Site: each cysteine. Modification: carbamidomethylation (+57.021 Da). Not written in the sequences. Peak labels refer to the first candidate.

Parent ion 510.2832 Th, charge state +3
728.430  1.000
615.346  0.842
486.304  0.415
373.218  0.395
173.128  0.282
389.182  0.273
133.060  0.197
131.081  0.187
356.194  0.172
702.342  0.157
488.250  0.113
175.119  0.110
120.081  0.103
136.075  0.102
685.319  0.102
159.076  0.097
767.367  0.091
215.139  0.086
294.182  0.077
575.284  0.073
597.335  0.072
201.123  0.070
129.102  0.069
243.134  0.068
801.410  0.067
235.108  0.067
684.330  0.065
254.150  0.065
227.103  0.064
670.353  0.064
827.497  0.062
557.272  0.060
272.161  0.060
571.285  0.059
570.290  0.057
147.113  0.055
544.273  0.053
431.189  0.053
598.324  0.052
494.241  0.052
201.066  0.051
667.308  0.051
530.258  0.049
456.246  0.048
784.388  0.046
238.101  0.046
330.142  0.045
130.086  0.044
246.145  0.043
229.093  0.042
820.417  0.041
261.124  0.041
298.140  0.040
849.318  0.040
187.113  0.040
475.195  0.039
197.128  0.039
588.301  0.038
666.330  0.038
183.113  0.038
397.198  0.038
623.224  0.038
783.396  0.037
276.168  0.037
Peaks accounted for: 728.43: y6+; 615.35: y5+; 486.30: y4+; 373.22: y3+; 131.08: a2+; 356.19: y3-NH3+; 702.34: b7+; 175.12: y1+; 685.32: b7-NH3+; 159.08: b2+; 215.14: internal LT; 597.34: y5-H2O+; 243.13: internal IE; 801.41: b8+; 684.33: b7-H2O+; 254.15: b3-H2O+; 827.50: y7+; 272.16: b3+; 570.29: b6-H2O+; 431.19: internal TTNN; 598.32: y5-NH3+; 456.25: b5-H2O+; 784.39: b8-NH3+; 330.14: internal TNN; 229.09: internal NN; 187.11: y3++; 197.13: internal LT-H2O; 588.30: b6+; 783.40: b8-H2O+; 276.17: y2+
Call: SALTTNNVIELPTR
Reliability: 99%
Modifications: none | Calculated monoisotopic mass: 1527.8257 Da | Explained intensity: 64% | Protein match: Protein hhl1 (KIW84_052824, A0A9D4WT78) | Position in protein: 173-186 | Species: Pisum sativum | Order not shown by the fragments: S1-A2, T4-N6

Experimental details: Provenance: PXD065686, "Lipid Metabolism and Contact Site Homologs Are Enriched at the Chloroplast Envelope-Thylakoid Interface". The sample is from Lathyrus oleraceus. The sample: material: chloroplast membrane fraction; extract: sucrose gradient membrane fraction, in-gel tryptic digest. Protease used: trypsin. The instrument used was Orbitrap Eclipse.